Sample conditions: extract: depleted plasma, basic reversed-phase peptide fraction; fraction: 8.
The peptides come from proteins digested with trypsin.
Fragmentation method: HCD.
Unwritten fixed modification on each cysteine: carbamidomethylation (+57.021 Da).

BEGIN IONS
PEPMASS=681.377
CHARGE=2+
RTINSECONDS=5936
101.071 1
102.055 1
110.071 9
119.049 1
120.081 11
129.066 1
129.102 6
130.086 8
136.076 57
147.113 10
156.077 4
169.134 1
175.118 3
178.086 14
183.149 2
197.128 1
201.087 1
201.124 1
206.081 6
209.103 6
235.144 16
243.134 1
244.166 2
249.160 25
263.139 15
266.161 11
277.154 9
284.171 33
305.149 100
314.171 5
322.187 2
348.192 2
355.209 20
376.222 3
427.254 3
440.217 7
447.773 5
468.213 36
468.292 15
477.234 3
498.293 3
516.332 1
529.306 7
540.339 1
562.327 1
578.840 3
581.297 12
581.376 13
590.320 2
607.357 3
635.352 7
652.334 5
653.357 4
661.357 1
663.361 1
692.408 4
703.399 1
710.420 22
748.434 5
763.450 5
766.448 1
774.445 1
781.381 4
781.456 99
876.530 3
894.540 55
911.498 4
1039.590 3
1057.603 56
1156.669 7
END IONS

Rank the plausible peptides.
[Acetyl]-YVYIAELLAHK
Probability: 99%

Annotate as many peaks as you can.
102.055 Imm-E
110.071 Imm-H
129.102 y(1)-H2O+
130.086 y(1)-NH3+
136.076 Imm-Y
147.113 y(1)+
178.086 a(1)+
201.087 internal-AE
206.081 b(1)+
209.103 internal-AH
235.144 internal-VY-CO
243.134 internal-EL
263.139 internal-VY
266.161 y(2)-H2O+
277.154 a(2)+
284.171 y(2)+
305.149 b(2)+
314.171 internal-IAE
322.187 internal-LAH
348.192 internal-YIA
355.209 y(3)+
376.222 internal-VYI
427.254 internal-IAEL
440.217 a(3)+
447.773 y(8)++
468.213 b(3)+
468.292 y(4)+
477.234 internal-YIAE
529.306 y(9)++
578.840 y(10)++
581.297 b(4)+
581.376 y(5)+
652.334 b(5)+
692.408 y(6)-H2O+
710.420 y(6)+
763.450 y(7)-H2O+
781.381 b(6)+
781.456 y(7)+
876.530 y(8)-H2O+
894.540 y(8)+
1039.590 y(9)-H2O+
1057.603 y(9)+
1156.669 y(10)+

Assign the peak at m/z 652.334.
The m/z 652.334 peak is b(5)+, meaning the first 5 residues (YVYIA), charge 1+.